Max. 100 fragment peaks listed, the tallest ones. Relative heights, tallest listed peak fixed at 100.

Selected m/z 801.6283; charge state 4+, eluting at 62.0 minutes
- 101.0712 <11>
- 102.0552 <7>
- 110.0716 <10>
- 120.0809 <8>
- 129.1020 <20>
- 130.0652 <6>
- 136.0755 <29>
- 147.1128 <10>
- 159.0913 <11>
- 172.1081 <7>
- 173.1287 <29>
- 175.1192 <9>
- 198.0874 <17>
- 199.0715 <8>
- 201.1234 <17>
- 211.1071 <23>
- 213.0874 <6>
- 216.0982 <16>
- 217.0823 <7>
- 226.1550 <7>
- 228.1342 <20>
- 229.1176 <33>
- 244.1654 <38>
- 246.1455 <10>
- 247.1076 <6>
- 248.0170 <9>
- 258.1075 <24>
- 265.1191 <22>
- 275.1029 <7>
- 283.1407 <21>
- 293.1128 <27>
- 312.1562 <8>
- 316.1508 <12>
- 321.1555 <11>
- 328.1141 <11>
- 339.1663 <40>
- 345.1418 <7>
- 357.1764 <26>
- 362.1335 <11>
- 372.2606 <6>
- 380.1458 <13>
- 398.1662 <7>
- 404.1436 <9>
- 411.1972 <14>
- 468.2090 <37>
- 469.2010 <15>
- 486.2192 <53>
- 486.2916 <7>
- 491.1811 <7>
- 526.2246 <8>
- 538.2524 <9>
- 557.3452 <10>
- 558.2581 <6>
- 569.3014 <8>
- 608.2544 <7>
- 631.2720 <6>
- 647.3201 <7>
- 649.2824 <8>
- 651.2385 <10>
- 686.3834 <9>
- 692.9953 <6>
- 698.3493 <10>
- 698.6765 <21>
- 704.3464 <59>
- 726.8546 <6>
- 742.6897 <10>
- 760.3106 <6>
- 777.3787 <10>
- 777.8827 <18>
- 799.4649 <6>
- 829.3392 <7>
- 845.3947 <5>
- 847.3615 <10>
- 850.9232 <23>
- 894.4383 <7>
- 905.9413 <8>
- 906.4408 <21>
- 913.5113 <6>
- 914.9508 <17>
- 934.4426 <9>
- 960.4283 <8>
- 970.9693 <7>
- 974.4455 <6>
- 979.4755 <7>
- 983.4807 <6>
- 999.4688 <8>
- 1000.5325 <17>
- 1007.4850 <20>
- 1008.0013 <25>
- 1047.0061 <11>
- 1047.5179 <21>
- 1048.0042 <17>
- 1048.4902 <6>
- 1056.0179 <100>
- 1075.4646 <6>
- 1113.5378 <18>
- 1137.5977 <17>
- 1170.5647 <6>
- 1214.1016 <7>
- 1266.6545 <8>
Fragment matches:
y1	147.11
y2	244.17
y3	372.26
y5	557.35
y6	686.38
y7	799.46
y8	913.51
y9	1000.53
y10	1137.60
y10 2+	569.30
y11	1266.65
y13 2+	777.38
y14 2+	850.92
y15 2+	914.95
y17 2+	1007.49
y18 2+	1056.02
y18 3+	704.35
y19 2+	1113.54
y19 3+	742.69
b2	229.12
b3	357.18
b4	486.22
b5	649.28
y1-H2O	129.10
y2-H2O	226.16
y15-H2O 2+	905.94
y15-NH3 2+	906.44
y18-H2O 2+	1047.01
b2-H2O	211.11
b3-H2O	339.17
b4-H2O	468.21
b5-H2O	631.27
b6-H2O	760.31
b8-H2O	960.43
b9-H2O	1075.46
a2	201.12
int SQ-H2O	198.09
int ES-H2O	199.07
int DP	213.09
int SQ	216.10
int ES	217.08
int NL	228.13
int QE	258.11
int EY-CO	265.12
int EY-H2O	275.10
int PGQ	283.14
int EY	293.11
int SID	316.15
int SQE	345.14
int YES-H2O	362.13
int YES	380.15
int DPGQ	398.17
int PGQQ	411.20
imm(Q)	101.07
imm(E)	102.06
imm(H)	110.07
imm(F)	120.08
imm(Y)	136.08
imm(W)	159.09
y13 2+ M+1	777.88
Putative peptide: [+27.9949]-LSQEYESIDPGQQFTWEHSNLEANKPK
Estimated probability: 85%
Modified residues: formylation on the N-terminus | Cleavages seen: 20 of 26 | Residues the ladder does not order: L1-S2, E6-I8, G11-Q12, T15-W16, A23-N24

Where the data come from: The study's record names Mus musculus and Rattus norvegicus. Conditions of this sample: genotype: T178B knockdown (shRNA); treatment: affinity purification with anti-PTPRS; method: Q Exactive HF-X, HCD top25. The protein sample was treated with trypsin for digestion.